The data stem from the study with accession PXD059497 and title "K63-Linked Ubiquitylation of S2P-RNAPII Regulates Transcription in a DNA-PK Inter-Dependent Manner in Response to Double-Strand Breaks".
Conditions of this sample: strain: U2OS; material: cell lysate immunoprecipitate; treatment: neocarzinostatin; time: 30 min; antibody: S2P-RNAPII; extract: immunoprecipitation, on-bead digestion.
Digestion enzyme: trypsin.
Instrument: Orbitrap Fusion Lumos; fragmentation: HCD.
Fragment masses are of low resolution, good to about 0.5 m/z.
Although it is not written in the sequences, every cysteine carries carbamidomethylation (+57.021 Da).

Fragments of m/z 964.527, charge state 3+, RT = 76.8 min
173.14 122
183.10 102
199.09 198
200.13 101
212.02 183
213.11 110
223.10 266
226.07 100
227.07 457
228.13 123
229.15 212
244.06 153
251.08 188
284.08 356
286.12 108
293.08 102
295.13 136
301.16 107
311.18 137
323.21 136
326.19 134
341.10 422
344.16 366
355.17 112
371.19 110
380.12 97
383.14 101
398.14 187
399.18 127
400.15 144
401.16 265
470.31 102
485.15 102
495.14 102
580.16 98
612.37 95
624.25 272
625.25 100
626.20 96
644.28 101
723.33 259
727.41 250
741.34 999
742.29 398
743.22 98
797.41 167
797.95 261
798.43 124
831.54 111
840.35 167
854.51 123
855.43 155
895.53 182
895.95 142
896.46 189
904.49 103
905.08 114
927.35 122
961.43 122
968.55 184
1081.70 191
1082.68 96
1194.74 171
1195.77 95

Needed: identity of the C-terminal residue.
Valine, i.e. V.

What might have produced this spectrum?
RITKLDQILLNGNNITMLVPGGEGPEV
Probability correct: 99%
Not ruled out: n/a

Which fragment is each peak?
y(3)-H2O 326.19; y(3) 344.16; b(3) 371.19; y(4)-H2O 383.14; y(4) 401.16; b(5) 612.37; y(7) 644.28; y(8)-H2O 723.33; b(6) 727.41; y(8) 741.34; y(8) isotope 742.29; b(14)++ 797.95; y(9) 840.35; b(7) 855.43; b(16)-H2O++ 895.53; b(16)++ 904.49; b(8) 968.55; b(9) 1081.70; b(9) isotope 1082.68; b(10) 1194.74; b(10) isotope 1195.77

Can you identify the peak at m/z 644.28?
The peak at m/z 644.28 belongs to y(7), i.e. the last 7 residues (GGEGPEV), charge 1+.